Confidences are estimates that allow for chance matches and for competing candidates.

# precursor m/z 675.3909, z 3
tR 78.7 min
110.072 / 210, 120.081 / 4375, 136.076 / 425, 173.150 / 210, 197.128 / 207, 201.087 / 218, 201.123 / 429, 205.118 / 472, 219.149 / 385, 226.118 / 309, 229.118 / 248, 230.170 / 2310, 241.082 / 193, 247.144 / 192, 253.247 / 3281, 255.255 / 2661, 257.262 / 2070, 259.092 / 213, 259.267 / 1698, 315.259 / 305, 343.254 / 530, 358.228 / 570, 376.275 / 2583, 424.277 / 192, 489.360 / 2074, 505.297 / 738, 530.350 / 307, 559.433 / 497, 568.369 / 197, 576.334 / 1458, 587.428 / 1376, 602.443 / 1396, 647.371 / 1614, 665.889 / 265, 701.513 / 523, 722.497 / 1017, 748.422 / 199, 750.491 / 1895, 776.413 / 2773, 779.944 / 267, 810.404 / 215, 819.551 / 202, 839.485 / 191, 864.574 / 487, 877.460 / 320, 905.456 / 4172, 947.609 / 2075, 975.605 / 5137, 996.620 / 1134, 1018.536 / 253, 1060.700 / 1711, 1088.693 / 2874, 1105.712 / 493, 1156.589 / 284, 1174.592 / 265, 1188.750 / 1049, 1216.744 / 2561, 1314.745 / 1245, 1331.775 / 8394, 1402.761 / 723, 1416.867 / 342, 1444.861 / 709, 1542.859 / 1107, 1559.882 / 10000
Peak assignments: 376.28 (y1 +K[TMT6plex]), 489.36 (y2 +I), 602.44 (y3 +L), 701.51 (y4 +V), 358.23 (b1 +[TMT6plex]-Q), 505.30 (b2 +F), 576.33 (b3 +A), 647.37 (b4 +A), 776.41 (b5 +E), 905.46 (b6 +E), 1018.54 (b7 +I), 1174.59 (b9-H2O), 748.42 (a5), 877.46 (a6), 120.08 (imm(F)), 230.17 (intact tag)
Putative IDs:
1. [TMT6plex]-QFAAEEISSMVLIK[TMT6plex] (secure)
PTMs: a TMT 6/10/11-plex tag on the N-terminus and a TMT 6/10/11-plex tag on K14
Formula: C86[13C]8H156N18[15N]2O26S
Calculated monoisotopic mass: 2023.1429 Da
Precursor error: +3.9 ppm
Bonds covered: 11 of 13
From protein: Heat shock cognate 70 kDa protein 2 (KIW84_035577, A0A9D5B6U8)
Position in protein: 117-130
Measured neutral mass: 2023.151 Da

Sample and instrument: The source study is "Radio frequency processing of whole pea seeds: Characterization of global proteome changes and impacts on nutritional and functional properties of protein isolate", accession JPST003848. The sample analysed here came from Lathyrus oleraceus subsp. oleraceus. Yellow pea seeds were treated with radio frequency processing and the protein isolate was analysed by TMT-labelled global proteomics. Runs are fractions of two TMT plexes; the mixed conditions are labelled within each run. Recorded for this sample: material: seed protein isolate. The protease here was trypsin. The mass spectrometer was Q Exactive.